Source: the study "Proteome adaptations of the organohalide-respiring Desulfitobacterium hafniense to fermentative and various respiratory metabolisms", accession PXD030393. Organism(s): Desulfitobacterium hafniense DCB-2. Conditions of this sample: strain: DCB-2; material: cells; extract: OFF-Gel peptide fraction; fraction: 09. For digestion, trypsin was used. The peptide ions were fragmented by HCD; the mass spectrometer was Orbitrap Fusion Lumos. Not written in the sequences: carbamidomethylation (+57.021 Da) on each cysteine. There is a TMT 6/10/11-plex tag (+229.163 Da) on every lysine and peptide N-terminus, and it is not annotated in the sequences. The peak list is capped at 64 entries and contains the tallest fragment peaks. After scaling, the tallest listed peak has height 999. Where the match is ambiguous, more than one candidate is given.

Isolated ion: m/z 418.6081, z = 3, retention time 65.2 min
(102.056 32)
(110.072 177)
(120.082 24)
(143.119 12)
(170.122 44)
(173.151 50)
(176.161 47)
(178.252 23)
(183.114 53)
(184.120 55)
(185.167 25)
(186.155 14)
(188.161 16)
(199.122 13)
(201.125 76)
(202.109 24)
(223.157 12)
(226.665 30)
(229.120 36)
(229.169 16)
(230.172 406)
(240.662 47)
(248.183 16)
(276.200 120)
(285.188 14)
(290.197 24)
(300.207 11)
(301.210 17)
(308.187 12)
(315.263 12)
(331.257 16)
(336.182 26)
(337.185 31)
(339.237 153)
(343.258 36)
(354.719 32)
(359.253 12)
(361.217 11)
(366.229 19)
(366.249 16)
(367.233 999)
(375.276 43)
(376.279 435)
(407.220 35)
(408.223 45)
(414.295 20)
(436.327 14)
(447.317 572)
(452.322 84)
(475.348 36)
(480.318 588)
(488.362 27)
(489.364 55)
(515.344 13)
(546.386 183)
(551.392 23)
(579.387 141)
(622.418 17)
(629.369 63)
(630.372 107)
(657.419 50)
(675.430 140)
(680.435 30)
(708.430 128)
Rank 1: HLVEVAK
Conf.: 98%
Chemical formula: C52[13C]8H102N12[15N]2O14; Calculated monoisotopic mass: 1252.7909 Da; Source protein: Transcriptional regulator, LysR family (Dhaf_4866, B8G0C5); Position in protein: 8-14; Specificity: one end was not made by the enzyme
Matched peaks:
- immonium E, 102.056
- immonium H, 110.072
- b1^2+, 184.120
- internal VE-CO, 201.125
- internal VE, 229.120
- intact tag, 230.172
- b2^2+, 240.662
- b3^2+, 290.197
- a1, 339.237
- b4^2+, 354.719
- y1-NH3, 359.253
- b1, 367.233
- y1, 376.279
- y2, 447.317
- a2, 452.322
- b2, 480.318
- y3, 546.386
- a3, 551.392
- b3, 579.387
- y4-H2O, 657.419
- y4, 675.430
- a4, 680.435
- b4, 708.430